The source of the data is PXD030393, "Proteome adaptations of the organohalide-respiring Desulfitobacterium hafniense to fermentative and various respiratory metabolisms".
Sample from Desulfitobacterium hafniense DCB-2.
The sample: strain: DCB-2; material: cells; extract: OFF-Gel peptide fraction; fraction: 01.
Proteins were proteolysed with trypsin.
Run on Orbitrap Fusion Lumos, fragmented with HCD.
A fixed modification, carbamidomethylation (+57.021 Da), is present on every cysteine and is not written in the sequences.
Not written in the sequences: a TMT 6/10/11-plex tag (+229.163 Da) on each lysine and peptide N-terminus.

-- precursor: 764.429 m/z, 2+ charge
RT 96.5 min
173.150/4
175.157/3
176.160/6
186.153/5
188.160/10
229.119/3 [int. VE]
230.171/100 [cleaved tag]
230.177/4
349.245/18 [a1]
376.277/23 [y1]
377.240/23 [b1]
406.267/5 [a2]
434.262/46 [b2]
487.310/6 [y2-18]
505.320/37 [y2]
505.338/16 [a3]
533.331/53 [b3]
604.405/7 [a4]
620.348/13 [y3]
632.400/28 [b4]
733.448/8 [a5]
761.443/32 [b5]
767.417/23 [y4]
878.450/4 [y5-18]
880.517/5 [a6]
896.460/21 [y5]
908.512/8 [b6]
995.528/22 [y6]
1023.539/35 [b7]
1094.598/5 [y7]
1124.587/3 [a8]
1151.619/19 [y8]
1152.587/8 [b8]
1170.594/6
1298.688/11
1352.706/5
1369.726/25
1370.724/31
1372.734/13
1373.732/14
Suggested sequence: FGVVEFDEK
ID confidence: 99%
Mods: only the fixed ones; Elemental formula: C66[13C]8H112N12[15N]2O20; Calculated monoisotopic mass: 1526.8386 Da; Explained intensity: 81%; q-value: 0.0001; Species: Desulfitobacterium hafniense; Precursor neutral mass: 1526.843 Da